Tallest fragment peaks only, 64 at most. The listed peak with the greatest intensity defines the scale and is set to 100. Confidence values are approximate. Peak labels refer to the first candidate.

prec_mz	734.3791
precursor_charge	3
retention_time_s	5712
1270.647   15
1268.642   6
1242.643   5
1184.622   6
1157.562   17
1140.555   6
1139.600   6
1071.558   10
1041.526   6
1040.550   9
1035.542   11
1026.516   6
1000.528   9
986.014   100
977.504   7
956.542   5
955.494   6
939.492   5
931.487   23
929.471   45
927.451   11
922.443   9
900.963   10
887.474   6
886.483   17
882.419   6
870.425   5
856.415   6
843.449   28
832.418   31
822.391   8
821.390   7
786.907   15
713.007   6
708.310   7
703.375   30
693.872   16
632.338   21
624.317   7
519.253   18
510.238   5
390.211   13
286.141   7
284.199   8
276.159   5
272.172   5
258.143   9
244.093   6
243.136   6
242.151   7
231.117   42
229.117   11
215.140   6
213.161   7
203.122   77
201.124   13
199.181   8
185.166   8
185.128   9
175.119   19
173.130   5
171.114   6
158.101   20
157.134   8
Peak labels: y1 (175.119), y3 (390.211), y4 (519.253), y5 (632.338), y6 (703.375), y7 (832.418), y8 (931.487), y12(2+) (693.872), y14(2+) (786.907), y15(2+) (843.449), y16(2+) (900.963), y17(2+) (929.471), y18(2+) (986.014), y19(2+) (1035.542), b2 (231.117), b11 (1157.562), b12 (1270.647), y18-17(2+) (977.504), a2 (203.122), internal IA-28 (157.134), internal LG (171.114), internal IA (185.128), internal VL-28 (185.166), internal DI-28 (201.124), internal VL (213.161), internal LE-28 (215.140), internal DI (229.117), internal LE (243.136), internal AIV (284.199), internal LGD (286.141)
Top hit: MVLGDIADRDAIVEALETNR
How sure: very strong, 99%
PTMs: none
Calculated monoisotopic mass: 2200.1158 Da
Explained intensity: 72%
Bond coverage: 15 of 19
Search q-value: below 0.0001

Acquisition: Species sampled: Homo sapiens. Recorded for this sample: time: 7 h; method: label-free. Cleavage enzyme: trypsin. Fragmentation used: HCD.